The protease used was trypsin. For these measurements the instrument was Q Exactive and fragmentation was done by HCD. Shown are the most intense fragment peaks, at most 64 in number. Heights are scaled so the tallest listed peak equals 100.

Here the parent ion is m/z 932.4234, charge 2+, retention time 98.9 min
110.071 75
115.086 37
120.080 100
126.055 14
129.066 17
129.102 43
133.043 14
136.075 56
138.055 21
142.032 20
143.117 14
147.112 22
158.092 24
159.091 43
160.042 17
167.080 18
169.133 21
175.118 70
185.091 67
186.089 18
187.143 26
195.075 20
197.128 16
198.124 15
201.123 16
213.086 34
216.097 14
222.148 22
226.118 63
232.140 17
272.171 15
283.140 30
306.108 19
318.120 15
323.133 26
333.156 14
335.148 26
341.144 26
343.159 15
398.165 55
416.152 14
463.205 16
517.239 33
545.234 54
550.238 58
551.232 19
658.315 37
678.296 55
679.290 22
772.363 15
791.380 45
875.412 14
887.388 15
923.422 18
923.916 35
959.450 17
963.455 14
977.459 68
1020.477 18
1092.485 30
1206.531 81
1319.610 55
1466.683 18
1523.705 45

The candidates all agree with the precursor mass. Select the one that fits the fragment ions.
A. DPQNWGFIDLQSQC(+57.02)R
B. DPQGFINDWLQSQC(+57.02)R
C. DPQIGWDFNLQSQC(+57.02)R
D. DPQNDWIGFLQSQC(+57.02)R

Chosen: B (DPQGFINDWLQSQC(+57.02)R).

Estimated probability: 99%
Peaks accounted for:
mz,ion
120.080,imm. F
1206.531,y9
175.118,y1
977.459,y7
185.091,a2
226.118,int. PQ
550.238,y4
398.165,b4
1319.610,y10
678.296,y5
545.234,b5
791.380,y6
1523.705,y12
159.091,imm. W
658.315,b6
923.916,precursor-17^2
213.086,b2
517.239,a5
283.140,int. PQG
1092.485,y8
323.133,b3-18
341.144,b3
335.148,y2
158.092,y1-17
195.075,b2-18
923.422,precursor-18^2
186.089,int. QG
1466.683,y11
959.450,y7-18
463.205,y3
772.363,b7
318.120,y2-17
887.388,b8
343.159,int. IND
198.124,int. PQ-28
216.097,int. QS
416.152,int. NDW
333.156,int. QGF
133.043,imm. C(cam)